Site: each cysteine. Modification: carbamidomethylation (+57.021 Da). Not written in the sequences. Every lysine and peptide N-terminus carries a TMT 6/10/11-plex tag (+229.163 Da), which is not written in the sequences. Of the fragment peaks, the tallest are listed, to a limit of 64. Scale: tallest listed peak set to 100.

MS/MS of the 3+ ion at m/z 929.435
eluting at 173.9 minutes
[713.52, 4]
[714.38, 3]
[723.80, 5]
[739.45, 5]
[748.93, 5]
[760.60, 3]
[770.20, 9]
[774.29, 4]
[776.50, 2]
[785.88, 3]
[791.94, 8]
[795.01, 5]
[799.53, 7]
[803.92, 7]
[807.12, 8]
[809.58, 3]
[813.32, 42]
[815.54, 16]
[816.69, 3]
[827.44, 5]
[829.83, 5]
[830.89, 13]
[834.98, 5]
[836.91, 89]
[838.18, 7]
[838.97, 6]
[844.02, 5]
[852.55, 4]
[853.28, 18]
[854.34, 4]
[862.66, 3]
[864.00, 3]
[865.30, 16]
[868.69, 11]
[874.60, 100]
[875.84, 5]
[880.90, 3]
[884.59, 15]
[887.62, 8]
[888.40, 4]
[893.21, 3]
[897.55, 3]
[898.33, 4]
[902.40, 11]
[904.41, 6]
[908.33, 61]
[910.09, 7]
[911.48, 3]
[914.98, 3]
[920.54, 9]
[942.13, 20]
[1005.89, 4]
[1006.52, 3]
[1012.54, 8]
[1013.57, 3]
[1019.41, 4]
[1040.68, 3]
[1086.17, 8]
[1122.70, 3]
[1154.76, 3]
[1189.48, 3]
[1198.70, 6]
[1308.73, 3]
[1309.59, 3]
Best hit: SPSIVLADADM[Oxidation]DHAVDQCHEALF - 99%
Modifications: oxidation on M11
Theoretical neutral mass: 2785.2890 Da
Intensity explained: 50%
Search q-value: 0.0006
Protein match: Aldehyde dehydrogenase X, mitochondrial (Aldh1b1, Q66HF8)
Taxon: Rattus norvegicus
Termini: one end was not made by the enzyme
Order not fixed by the main ion series: S1-P2, S3-V5, L6-A7, A9-D10, M11-H13, A14-V15, Q17-C18
Ion assignments: y7 = 904.41, y8 = 1019.41, y10 = 1189.48, y21 3+ = 791.94, b5 = 713.52, b7 = 897.55, b8 = 1012.54, b10 = 1198.70, b15 2+ = 884.59, b16 2+ = 942.13, b18 2+ = 1086.17, b19 3+ = 770.20, b20 3+ = 813.32, b21 3+ = 836.91, b22 3+ = 874.60, b8 iso1 = 1013.57

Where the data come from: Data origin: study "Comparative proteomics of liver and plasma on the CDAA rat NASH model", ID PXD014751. The sample is from Rattus norvegicus. Experimental condition: strain: Han Wistar (RjHan:WI); time: 12 weeks on diet; diet: CDAA and CSAA animals mixed in one TMT plex. Cleaved with trypsin. The instrument in this experiment was Orbitrap Fusion Lumos; ions were fragmented by CID. Fragment tolerance: 0.5 m/z.